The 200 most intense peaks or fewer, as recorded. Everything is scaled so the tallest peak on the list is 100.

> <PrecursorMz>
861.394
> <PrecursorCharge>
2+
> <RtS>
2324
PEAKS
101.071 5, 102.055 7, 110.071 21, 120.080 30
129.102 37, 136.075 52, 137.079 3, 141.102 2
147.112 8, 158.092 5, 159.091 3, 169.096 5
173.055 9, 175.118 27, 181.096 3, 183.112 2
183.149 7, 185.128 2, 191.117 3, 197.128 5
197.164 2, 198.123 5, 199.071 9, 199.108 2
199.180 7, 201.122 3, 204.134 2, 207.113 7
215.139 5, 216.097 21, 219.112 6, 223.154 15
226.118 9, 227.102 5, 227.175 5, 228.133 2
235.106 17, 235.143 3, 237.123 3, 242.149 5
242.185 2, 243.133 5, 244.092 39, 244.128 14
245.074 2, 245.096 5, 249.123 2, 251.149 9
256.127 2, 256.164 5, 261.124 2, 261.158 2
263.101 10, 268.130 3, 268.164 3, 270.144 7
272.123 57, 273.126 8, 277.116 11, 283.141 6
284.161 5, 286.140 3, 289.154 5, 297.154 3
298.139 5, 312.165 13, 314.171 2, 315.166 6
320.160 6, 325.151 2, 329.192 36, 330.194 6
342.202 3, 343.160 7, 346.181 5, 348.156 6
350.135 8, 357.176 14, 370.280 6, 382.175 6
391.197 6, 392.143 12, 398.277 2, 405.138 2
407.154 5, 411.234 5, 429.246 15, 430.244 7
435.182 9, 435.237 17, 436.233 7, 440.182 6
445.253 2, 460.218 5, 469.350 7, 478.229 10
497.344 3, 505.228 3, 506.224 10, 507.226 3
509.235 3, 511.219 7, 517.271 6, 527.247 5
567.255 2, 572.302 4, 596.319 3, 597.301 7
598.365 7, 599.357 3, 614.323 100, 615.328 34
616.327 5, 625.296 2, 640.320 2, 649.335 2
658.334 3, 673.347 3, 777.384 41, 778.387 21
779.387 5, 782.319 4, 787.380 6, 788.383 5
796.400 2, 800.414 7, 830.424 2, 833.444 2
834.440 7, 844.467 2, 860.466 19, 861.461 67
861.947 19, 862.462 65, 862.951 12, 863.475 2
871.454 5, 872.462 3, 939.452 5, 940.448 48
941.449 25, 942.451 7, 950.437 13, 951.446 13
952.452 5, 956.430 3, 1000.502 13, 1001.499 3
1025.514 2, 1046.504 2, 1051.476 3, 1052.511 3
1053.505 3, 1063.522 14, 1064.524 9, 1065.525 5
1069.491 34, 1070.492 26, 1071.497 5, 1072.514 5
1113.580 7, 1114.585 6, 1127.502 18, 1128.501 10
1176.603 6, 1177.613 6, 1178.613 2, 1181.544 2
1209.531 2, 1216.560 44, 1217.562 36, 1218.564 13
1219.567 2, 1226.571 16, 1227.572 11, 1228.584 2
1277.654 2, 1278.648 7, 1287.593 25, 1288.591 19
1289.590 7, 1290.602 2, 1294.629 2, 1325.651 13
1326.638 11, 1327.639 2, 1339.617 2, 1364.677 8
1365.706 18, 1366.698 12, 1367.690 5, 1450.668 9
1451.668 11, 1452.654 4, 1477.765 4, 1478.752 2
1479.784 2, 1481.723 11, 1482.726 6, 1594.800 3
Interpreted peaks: E immonium = 102.055 | F immonium = 120.080 | Y immonium = 136.075 | Y immonium isotope = 137.079 | y1-NH3 = 158.092 | b2 = 173.055 | y1 = 175.118 | int TP-H2O = 181.096 | int AF-CO = 191.117 | int TP = 199.108 | int YA-CO = 207.113 | int AF = 219.112 | int YA = 235.106 | a3 = 244.128 | int FE-CO = 249.123 | int TPG = 256.127 | int YP = 261.124 | int PST-H2O = 268.130 | b3 = 272.123 | b3 isotope = 273.126 | int FE = 277.116 | int PST = 286.140 | y3-NH3 = 312.165 | int GVY = 320.160 | y3 = 329.192 | y3 isotope = 330.194 | int STPG = 343.160 | int AFE = 348.156 | int YAF = 382.175 | int GVYA = 391.197 | b4 = 435.182 | int FEY = 440.182 | a5 = 478.229 | b5 = 506.224 | b5 isotope = 507.226 | int YAFE = 511.219 | y5 = 517.271 | y6-H2O = 596.319 | y6-NH3 = 597.301 | y6 = 614.323 | y6 isotope = 615.328 | y6 2nd isotope = 616.327 | y7 = 777.384 | y7 isotope = 778.387 | y7 2nd isotope = 779.387 | y8 = 940.448 | y8 isotope = 941.449 | y8 2nd isotope = 942.451 | y9-H2O = 1051.476 | y9 = 1069.491 | y9 isotope = 1070.492 | y9 2nd isotope = 1071.497 | y10 = 1216.560 | y10 isotope = 1217.562 | y10 2nd isotope = 1218.564 | y10 3rd isotope = 1219.567 | y11 = 1287.593 | y11 isotope = 1288.591 | y11 2nd isotope = 1289.590 | y11 3rd isotope = 1290.602 | y12 = 1450.668 | y12 isotope = 1451.668
Suggested sequence: DGVYAFEYYPSTPGR (99%)
Molecular formula: C80H108N18O25
Calculated monoisotopic mass: 1720.7733 Da
Explained intensity: 48%
Neutral mass: 1720.773 Da
Stretches of unproven order: D1-G2, S11-T12, P13-G14

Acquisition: This one is from Homo sapiens. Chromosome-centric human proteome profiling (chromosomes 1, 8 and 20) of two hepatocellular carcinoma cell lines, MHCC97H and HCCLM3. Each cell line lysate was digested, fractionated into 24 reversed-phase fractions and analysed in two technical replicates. Conditions of this sample: run type: fraction series; strain: HCCLM3; material: cells; health: hepatocellular carcinoma; method: Q Exactive, data-dependent LC-MS/MS. Fragment ions were generated by HCD.